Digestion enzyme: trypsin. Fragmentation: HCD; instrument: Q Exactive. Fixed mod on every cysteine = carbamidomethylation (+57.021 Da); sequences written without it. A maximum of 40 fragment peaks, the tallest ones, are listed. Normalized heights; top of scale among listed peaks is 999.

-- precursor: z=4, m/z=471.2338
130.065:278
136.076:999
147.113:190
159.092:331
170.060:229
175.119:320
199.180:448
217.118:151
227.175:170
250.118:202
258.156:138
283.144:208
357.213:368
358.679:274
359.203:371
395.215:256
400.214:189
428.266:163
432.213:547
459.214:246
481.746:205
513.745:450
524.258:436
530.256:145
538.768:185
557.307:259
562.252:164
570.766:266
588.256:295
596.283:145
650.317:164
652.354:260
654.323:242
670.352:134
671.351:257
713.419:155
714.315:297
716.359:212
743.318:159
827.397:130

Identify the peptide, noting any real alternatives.
KLWENANYFKEHM[Oxidation]R
Confidence: 0.99

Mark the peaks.
imm Y	136.076
imm W	159.092
y1+	175.119
y2-CH4SO+	258.156
y5++	358.679
y3-CH4SO+	395.215
y6-CH4SO++	400.214
b3+	428.266
y6++	432.213
y3+	459.214
y7-CH4SO++	481.746
y7++	513.745
y4-CH4SO+	524.258
y8-CH4SO++	538.768
b4+	557.307
y8-NH3++	562.252
y8++	570.766
y4+	588.256
y5-CH4SO+	652.354
b5-NH3+	654.323
b5+	671.351

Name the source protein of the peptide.
8-amino-7-oxononanoate synthase (COPRO5265_1289, B5Y9Z4, Coprothermobacter proteolyticus), residues 295 to 308.

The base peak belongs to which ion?
The peak at m/z 136.076 belongs to imm Y, i.e. the immonium ion of tyrosine.